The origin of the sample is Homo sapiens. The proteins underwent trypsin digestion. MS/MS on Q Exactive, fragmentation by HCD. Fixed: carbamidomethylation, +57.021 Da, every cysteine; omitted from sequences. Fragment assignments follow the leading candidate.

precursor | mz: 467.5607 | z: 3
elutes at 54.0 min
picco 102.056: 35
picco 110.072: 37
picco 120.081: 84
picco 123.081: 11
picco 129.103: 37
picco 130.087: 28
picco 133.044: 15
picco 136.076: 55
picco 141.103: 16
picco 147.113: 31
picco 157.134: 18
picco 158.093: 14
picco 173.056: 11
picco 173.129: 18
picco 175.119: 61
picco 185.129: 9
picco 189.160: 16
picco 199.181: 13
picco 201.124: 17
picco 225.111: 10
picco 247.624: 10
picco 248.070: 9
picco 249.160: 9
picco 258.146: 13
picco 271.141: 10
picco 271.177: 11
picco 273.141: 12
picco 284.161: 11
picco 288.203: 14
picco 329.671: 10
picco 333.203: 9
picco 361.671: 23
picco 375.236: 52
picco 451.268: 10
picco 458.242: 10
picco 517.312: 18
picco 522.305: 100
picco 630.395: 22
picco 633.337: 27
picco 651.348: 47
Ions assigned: 175.119 y1, 288.203 y2, 375.236 y3, 522.305 y4, 651.348 y5, 158.093 y1-NH3, 271.177 y2-NH3, 633.337 y5-H2O, 173.129 int SL-CO, 201.124 int SL, 248.070 int SC, 102.056 imm. E, 120.081 imm. F, 133.044 imm. C(cam)
Best hit: M[+15.9949]K[+114.0429]SCLEFSLR
Confidence: 99%
Modified residues: oxidation on M1 and a diglycine remnant of ubiquitin on K2 | Matched intensity: 52% | Cleavages seen: 5 of 9 | Protein: E3 ubiquitin-protein transferase MAEA (MAEA, Q7L5Y9) | Location: 192-201 | Precursor neutral mass: 1399.660 Da